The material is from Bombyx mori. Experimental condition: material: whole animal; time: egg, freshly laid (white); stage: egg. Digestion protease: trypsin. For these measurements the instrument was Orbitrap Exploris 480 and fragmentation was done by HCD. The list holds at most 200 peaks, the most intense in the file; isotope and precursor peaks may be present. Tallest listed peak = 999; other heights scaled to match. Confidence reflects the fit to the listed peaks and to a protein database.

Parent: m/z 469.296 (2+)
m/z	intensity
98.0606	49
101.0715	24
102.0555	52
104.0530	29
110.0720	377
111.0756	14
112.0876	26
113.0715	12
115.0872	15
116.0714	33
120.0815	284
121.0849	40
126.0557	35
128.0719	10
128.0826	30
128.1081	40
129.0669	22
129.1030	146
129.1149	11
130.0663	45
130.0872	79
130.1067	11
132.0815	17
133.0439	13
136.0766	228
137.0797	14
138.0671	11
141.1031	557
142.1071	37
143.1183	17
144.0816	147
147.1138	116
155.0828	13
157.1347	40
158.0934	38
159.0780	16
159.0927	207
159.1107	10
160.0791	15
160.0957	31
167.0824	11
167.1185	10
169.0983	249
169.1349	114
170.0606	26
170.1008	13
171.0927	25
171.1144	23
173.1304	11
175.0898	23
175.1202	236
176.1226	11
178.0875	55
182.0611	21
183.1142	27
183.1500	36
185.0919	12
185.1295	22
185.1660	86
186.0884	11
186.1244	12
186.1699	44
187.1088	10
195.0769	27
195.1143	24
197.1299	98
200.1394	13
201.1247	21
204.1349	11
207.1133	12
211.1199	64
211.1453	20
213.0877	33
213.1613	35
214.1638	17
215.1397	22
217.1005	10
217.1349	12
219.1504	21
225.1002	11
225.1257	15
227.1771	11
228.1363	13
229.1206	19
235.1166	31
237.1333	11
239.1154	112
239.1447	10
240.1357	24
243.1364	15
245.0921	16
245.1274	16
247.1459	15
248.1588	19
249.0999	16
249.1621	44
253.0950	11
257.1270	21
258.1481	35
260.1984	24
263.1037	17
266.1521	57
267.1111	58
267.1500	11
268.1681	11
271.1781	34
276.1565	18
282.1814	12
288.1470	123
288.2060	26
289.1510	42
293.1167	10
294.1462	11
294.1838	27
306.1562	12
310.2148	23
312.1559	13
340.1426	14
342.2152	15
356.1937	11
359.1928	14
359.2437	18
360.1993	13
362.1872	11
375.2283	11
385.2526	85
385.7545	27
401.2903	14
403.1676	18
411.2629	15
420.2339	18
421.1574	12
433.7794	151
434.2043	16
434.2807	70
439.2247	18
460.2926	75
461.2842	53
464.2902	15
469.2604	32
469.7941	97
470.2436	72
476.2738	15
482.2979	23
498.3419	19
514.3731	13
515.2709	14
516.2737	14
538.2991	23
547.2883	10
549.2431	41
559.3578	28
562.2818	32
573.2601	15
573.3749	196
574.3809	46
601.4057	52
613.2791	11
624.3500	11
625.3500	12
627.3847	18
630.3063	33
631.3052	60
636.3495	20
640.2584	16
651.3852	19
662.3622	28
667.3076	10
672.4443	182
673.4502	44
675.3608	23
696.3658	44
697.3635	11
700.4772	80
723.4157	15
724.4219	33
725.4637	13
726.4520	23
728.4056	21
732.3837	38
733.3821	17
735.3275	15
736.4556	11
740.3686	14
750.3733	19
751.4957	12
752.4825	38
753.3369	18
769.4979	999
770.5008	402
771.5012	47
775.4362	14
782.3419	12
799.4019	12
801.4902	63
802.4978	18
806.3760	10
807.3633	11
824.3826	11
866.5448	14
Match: APPVLTAIR - high
Mods: none
Elemental formula: C43H76N12O11
Theoretical neutral mass: 936.5757 Da
Cleavages seen: 8 of 8
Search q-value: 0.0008
Source protein: Flavin-containing monooxygenase (FMO1, D7PGZ3)
Protein positions: 408-416
Species: Bombyx mori
Measured neutral mass: 936.577 Da
Stretches of unproven order: none
Fragment assignments: 112.0876 R-NH3 immonium, 129.1149 R immonium, 141.1031 a2, 142.1071 a2 M+1, 158.0934 y1-NH3, 169.0983 b2, 170.1008 b2 M+1, 175.1202 y1, 176.1226 y1 M+1, 266.1521 b3, 271.1781 y2-NH3, 288.2060 y2, 294.1838 int PPV, 310.2148 int PVL, 342.2152 y3-NH3, 359.2437 y3, 385.2526 y7++, 385.7545 y7++ M+1, 411.2629 int PVLT, 433.7794 y8++, 434.2807 y8++ M+1, 460.2926 y4, 482.2979 int PVLTA, 573.3749 y5, 574.3809 y5 M+1, 672.4443 y6, 673.4502 y6 M+1, 769.4979 y7, 770.5008 y7 M+1, 771.5012 y7 M+2, 866.5448 y8